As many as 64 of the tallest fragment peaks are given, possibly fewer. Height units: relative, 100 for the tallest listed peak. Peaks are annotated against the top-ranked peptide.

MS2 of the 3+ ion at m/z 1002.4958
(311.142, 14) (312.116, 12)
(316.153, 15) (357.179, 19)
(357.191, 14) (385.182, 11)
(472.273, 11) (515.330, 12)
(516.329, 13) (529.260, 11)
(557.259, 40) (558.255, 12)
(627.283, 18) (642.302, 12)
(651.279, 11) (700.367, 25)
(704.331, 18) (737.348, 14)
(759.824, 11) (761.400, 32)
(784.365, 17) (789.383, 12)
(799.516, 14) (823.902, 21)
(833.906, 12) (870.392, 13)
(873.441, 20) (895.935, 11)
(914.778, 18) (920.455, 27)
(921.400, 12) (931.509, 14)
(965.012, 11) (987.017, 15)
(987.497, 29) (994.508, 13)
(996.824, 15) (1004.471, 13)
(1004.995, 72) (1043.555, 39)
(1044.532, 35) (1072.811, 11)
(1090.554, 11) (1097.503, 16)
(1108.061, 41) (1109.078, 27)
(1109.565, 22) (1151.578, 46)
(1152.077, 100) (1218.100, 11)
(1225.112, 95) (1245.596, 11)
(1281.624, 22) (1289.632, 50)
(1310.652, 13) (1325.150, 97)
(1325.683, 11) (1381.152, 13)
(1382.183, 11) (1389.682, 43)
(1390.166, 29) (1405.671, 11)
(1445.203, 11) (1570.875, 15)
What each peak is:
- y4, 515.330
- y6 +DM, 761.400
- y8 +AV, 931.509
- y15^2, 823.902
- y16^2 +V, 873.441
- y18^2 +NL, 987.017
- y19^2 +L, 1043.555
- y20^2 +E, 1108.061
- y21^2 +S, 1151.578
- y22^2 +F, 1225.112
- y23^2 +E, 1289.632
- y24^2 +A, 1325.150
- b3 +VEQ, 357.179
- b5 +AE, 557.259
- b6 +F, 704.331
- y26-17^2, 1445.203
- a5, 529.260
- prec-17^3, 996.824
- y21^2 isotope, 1152.077
Suggested sequence: VEQAEFSELNLVAHADGTYAVDMQVLR (good, 90%)
Chemical formula: C131H205N35O44S | Matched intensity: 47% | Bonds covered: 12 of 26 | Neutral mass: 3004.466 Da | Residues the ladder does not order: V1-Q3, N10-L11, A13-Y19, A20-V21, D22-M23, Q24-R27

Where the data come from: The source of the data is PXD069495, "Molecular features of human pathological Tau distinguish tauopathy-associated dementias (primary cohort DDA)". Sample source (organism): Homo sapiens. Recorded for this sample: material: cerebral cortex; clinical group: chronic traumatic encephalopathy; extract: sarkosyl-insoluble fraction. Proteins were subjected to digestion with trypsin. Source instrument: timsTOF Pro.